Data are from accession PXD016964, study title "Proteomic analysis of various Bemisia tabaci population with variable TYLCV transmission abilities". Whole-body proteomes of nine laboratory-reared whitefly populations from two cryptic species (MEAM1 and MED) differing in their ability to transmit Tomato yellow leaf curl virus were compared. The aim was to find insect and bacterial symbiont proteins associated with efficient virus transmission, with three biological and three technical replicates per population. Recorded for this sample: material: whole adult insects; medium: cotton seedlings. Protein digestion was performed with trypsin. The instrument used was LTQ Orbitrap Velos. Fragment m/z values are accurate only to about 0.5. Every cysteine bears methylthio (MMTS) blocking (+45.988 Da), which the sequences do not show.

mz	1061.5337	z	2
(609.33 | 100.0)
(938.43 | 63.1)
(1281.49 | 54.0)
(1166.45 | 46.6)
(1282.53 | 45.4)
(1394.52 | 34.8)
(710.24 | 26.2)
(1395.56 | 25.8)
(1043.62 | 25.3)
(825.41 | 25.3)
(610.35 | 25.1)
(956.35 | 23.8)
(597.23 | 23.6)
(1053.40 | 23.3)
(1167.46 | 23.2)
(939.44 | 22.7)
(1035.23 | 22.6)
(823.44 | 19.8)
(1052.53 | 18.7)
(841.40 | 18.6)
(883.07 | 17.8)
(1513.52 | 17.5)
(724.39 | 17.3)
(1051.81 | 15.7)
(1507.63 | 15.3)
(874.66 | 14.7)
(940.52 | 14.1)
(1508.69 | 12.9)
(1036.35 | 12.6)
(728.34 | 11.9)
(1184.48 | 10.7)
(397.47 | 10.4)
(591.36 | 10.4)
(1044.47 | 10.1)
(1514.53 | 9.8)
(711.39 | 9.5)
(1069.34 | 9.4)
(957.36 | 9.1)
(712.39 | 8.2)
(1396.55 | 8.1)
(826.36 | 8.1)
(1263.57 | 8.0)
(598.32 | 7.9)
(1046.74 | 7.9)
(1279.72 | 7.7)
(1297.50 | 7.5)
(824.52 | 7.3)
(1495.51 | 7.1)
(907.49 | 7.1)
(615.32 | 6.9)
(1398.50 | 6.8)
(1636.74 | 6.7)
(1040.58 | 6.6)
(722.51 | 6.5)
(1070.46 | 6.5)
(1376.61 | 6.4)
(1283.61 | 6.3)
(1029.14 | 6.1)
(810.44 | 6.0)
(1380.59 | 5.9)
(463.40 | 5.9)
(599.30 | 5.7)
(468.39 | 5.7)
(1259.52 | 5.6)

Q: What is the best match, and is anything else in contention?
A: ELDQELLDIDLTDPDLHK
Reliability: 99%

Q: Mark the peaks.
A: y5-H2O at 591.36 | b5-H2O at 597.23 | y5 at 609.33 | y5 13C at 610.35 | b5 at 615.32 | b6-H2O at 710.24 | b6-H2O 13C at 711.39 | y6 at 724.39 | b6 at 728.34 | b7-H2O at 823.44 | b7-H2O 13C at 824.52 | y7 at 825.41 | y7 13C at 826.36 | b7 at 841.40 | y15++ at 883.07 | y8 at 938.43 | b8 at 956.35 | b8 13C at 957.36 | p-H2O++ at 1052.53 | y9 at 1053.40 | b9 at 1069.34 | b9 13C at 1070.46 | y10 at 1166.45 | b10 at 1184.48 | y11-H2O at 1263.57 | b11-H2O at 1279.72 | y11 at 1281.49 | y11 13C at 1282.53 | b11 at 1297.50 | y12-H2O at 1376.61 | b12-H2O at 1380.59 | y12 at 1394.52 | y12 13C at 1395.56 | b12 at 1398.50 | b13-H2O at 1495.51 | y13 at 1507.63 | y13 13C at 1508.69 | b13 at 1513.52 | b13 13C at 1514.53 | y14 at 1636.74

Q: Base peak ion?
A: The annotation at m/z 609.33 is y5, which stands for the last 5 residues (PDLHK), charge 1+.

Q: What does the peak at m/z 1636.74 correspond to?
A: At m/z 1636.74 the ion is y14, which denotes the last 14 residues (ELLDIDLTDPDLHK), charge 1+.